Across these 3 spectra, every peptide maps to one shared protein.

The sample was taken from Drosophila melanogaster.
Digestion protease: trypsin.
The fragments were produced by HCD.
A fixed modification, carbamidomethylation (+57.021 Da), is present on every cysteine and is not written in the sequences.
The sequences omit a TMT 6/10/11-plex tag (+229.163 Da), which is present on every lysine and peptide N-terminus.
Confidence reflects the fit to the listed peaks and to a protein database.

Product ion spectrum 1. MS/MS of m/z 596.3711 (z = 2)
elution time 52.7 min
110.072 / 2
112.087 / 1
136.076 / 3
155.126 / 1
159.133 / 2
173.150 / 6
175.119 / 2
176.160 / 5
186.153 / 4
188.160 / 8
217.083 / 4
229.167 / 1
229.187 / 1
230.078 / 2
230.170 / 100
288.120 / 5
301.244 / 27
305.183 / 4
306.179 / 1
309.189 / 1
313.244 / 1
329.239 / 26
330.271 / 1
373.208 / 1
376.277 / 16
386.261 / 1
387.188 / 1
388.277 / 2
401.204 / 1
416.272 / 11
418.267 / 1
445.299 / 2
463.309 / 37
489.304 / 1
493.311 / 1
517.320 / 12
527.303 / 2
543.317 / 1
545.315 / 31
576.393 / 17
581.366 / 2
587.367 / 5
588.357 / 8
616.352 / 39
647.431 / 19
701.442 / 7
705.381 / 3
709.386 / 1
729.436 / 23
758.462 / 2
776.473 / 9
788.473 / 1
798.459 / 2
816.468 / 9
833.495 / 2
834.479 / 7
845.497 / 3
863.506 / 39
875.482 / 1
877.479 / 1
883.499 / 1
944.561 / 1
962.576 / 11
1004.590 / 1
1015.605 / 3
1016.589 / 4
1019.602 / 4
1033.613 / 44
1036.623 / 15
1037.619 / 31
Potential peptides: {"VSEAISK": "very strong, 99%"}
Ions assigned:
  217.083 internal SE
  230.170 tag ion
  288.120 internal SEA
  301.244 a(1)
  329.239 b(1)
  376.277 y(1)
  388.277 a(2)
  401.204 internal SEAI
  416.272 b(2)
  445.299 y(2)-H2O
  463.309 y(2)
  517.320 a(3)
  527.303 b(3)-H2O
  545.315 b(3)
  576.393 y(3)
  587.367 p-H2O 2+
  588.357 a(4)
  616.352 b(4)
  647.431 y(4)
  701.442 a(5)
  729.436 b(5)
  758.462 y(5)-H2O
  776.473 y(5)
  788.473 a(6)
  798.459 b(6)-H2O
  816.468 b(6)
  845.497 y(6)-H2O
  863.506 y(6)

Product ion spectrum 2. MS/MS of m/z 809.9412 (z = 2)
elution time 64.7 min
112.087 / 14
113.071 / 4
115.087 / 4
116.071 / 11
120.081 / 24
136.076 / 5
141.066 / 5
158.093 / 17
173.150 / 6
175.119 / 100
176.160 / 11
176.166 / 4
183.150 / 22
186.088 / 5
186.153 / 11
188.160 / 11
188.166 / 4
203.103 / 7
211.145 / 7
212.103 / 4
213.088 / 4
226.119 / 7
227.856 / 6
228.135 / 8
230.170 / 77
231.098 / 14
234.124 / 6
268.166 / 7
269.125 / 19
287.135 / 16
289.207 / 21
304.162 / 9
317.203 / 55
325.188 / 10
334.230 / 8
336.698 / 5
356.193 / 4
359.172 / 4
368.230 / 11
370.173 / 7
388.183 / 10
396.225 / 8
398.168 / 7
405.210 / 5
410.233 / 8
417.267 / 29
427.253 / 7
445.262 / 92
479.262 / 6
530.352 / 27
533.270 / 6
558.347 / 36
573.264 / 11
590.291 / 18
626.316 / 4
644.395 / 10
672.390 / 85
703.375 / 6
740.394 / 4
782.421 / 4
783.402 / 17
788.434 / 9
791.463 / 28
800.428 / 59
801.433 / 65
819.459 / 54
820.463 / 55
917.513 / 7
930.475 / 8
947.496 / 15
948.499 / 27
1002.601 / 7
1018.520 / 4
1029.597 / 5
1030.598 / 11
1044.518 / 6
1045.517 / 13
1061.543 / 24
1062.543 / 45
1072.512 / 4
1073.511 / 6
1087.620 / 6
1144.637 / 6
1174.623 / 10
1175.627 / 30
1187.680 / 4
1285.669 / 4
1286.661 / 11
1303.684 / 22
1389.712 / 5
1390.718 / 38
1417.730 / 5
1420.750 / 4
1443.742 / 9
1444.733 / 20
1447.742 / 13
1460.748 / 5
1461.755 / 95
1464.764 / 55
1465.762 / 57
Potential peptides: {"SQINFPIGGATER": "very strong, 99%"}
Ions assigned:
  112.087 Imm-R-NH3
  120.081 Imm-F
  158.093 y(1)-NH3
  175.119 y(1)
  183.150 internal PI-CO
  186.088 internal GGA
  203.103 internal TE-CO
  211.145 internal PI
  213.088 internal TE-H2O
  228.135 internal IN
  230.170 tag ion
  231.098 internal TE
  268.166 internal PIG
  287.135 y(2)-NH3
  289.207 a(1)
  304.162 y(2)
  317.203 b(1)
  325.188 internal PIGG
  356.193 internal QIN
  359.172 internal NFP
  388.183 y(3)-NH3
  396.225 internal PIGGA
  405.210 y(3)
  417.267 a(2)
  427.253 b(2)-H2O
  445.262 b(2)
  530.352 a(3)
  533.270 y(5)
  558.347 b(3)
  573.264 y(6)-NH3
  590.291 y(6)
  644.395 a(4)
  672.390 b(4)
  703.375 y(7)
  782.421 y(8)-H2O
  783.402 y(8)-NH3
  791.463 a(5)
  800.428 y(8)
  801.433 p-NH3 2+
  819.459 b(5)
  820.463 b(5) M+1
  930.475 y(9)-NH3
  947.496 y(9)
  1029.597 b(7)
  1044.518 y(10)-NH3
  1061.543 y(10)
  1174.623 y(11)

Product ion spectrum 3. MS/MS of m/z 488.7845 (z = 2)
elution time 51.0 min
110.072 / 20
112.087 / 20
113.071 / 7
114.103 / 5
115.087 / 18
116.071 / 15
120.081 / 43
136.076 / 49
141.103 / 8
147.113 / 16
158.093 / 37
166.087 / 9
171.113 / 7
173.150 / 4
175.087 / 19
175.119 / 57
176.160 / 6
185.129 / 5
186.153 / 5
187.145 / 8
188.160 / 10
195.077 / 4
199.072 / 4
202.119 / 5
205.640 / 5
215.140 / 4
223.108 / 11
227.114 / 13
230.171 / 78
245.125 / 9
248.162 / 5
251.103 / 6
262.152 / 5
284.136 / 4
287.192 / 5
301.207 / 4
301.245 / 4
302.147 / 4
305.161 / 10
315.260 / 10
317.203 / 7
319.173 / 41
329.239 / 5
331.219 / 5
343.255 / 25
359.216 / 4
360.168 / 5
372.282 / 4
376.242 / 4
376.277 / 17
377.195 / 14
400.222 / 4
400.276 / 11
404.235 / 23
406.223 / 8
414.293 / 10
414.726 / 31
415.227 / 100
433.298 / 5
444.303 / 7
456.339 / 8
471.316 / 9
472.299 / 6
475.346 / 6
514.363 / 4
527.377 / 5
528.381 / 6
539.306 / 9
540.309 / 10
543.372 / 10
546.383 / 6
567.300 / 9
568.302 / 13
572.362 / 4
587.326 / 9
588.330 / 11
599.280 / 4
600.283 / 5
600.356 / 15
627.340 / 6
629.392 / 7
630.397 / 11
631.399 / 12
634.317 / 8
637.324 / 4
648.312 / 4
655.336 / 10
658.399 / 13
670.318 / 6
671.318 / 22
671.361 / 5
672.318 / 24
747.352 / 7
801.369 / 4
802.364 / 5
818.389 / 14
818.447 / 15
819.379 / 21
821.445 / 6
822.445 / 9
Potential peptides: {"LLSDGSR": "very strong, 99%"}
Ions assigned:
  112.087 Imm-R-NH3
  158.093 y(1)-NH3
  175.119 y(1)
  230.171 tag ion
  245.125 y(2)-NH3
  262.152 y(2)
  302.147 y(3)-NH3
  315.260 a(1)
  319.173 y(3)
  343.255 b(1)
  456.339 b(2)
  543.372 b(3)
  634.317 y(6)
  658.399 b(4)

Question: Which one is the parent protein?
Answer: fumarate hydratase (Fum1, Q8SXM1).

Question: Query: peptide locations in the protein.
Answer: SQINFPIGGATER (59-71), VSEAISK (100-106), LLSDGSR (407-413).

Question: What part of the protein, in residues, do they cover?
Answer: Of the 495 residues in the protein, the peptides cover 27, or 5%.